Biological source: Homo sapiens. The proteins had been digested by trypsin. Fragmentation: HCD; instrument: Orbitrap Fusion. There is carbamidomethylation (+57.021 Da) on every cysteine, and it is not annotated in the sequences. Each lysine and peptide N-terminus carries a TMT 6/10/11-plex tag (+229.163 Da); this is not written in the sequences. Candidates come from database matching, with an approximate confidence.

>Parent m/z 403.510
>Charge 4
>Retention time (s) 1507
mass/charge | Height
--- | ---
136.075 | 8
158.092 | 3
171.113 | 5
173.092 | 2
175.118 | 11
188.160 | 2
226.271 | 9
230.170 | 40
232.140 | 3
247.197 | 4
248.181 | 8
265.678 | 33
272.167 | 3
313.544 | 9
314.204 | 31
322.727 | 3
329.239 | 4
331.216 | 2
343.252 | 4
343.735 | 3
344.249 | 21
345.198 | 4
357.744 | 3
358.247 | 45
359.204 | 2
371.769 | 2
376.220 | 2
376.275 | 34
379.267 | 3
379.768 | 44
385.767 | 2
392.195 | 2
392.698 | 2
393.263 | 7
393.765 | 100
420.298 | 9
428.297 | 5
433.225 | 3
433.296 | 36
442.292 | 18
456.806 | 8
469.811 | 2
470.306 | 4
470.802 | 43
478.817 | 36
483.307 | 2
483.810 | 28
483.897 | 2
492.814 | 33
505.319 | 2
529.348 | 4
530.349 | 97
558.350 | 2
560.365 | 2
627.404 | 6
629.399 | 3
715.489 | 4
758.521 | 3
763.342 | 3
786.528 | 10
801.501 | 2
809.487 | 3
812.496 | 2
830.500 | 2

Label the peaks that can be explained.
m/z 230.170: cleaved tag
m/z 265.678: y3²⁺
m/z 314.204: y4²⁺
m/z 322.727: b2²⁺
m/z 358.247: b3²⁺
m/z 376.275: y1
m/z 393.765: b4²⁺
m/z 433.296: y2
m/z 442.292: b5²⁺
m/z 483.810: b6-H2O²⁺
m/z 492.814: b6²⁺
m/z 530.349: y3
m/z 627.404: y4
m/z 715.489: b3
m/z 786.528: b4

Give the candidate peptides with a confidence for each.
KGAAPTPPGK
Estimated confidence: 0.99
Alternatives: none

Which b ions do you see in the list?
b2, b3, b4, b5 and b6.